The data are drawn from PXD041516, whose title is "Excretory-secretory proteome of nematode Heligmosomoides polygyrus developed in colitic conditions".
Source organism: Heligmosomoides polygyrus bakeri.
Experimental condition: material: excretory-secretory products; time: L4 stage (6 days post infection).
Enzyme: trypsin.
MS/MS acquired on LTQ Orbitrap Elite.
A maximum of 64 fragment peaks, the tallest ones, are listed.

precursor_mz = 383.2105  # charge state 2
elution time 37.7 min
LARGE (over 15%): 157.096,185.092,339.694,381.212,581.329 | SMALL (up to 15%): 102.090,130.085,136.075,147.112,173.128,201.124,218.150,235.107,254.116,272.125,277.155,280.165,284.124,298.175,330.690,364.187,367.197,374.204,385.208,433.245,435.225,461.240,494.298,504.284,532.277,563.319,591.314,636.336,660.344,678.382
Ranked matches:
- SPSLYAK (0.99)
Mods: none
Monoisotopic mass: 764.4069 Da
Explained intensity: 95%
Cleavages seen: 6 of 6
Labelled peaks: 147.112 -> y1, 218.150 -> y2, 381.212 -> y3, 494.298 -> y4, 581.329 -> y5, 678.382 -> y6, 339.694 -> y6 2+, 185.092 -> b2, 272.125 -> b3, 385.208 -> b4, 130.085 -> y1-NH3, 201.124 -> y2-NH3, 364.187 -> y3-NH3, 563.319 -> y5-H2O, 330.690 -> y6-H2O 2+, 254.116 -> b3-H2O, 367.197 -> b4-H2O, 157.096 -> a2, 374.204 -> precursor-H2O 2+, 235.107 -> internal YA, 277.155 -> internal LY, 280.165 -> internal PSL-H2O, 298.175 -> internal PSL, 435.225 -> internal SLYA, 461.240 -> internal PSLY, 532.277 -> internal PSLYA, 136.075 -> Imm-Y